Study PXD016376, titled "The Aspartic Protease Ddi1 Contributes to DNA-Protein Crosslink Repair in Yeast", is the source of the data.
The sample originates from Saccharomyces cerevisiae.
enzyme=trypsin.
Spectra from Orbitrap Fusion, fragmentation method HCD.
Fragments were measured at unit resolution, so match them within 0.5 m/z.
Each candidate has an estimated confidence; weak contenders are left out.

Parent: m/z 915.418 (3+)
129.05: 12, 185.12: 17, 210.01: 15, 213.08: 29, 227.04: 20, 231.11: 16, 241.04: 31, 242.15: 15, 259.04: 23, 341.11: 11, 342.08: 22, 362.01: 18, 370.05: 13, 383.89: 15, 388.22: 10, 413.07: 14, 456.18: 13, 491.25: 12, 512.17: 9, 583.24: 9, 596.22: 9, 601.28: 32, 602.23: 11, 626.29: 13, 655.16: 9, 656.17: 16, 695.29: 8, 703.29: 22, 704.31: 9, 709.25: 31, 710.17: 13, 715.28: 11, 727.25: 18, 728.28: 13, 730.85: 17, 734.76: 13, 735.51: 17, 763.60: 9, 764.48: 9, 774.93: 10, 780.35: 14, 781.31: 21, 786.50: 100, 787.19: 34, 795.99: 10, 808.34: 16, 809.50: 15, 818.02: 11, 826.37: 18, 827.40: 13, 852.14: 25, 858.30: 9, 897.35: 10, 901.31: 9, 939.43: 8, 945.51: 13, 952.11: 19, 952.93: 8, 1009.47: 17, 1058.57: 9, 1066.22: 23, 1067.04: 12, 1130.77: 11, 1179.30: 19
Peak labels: y3 +NTK (362.01); y4 +E (491.25); y6 +PD (703.29); y13++ (730.85); y15++ +IE (852.14); y16+++ +V (601.28); y17++ +T (952.11); y18++ +N (1009.47); y19++ +N (1066.22); y20++ +E (1130.77); y21++ +P (1179.30); b2 +EE (259.04); b3 +E (388.22); y1-H2O (129.05); b2-H2O (241.04); b3-H2O (370.05); b5-H2O (596.22); a2 or y2-NH3 (231.11); y21+++ or y14-H2O++ (786.50); y16++ or y8-NH3 (901.31); y6 13C (704.31)
Sequences that fit:
1) EEEPENNTVIEGVKEESQPDENTK (99%)
Theoretical neutral mass: 2743.2308 Da; Explained intensity: 42%; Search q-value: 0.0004; Protein match: SWI/SNF complex subunit SWI3 (SWI3, P32591); Position in protein: 169-192; Protein's organism: Saccharomyces cerevisiae; Precursor neutral mass: 2743.232 Da; Residues whose order the peaks leave open: I10-E11, G12-Q18, P19-D20, N22-K24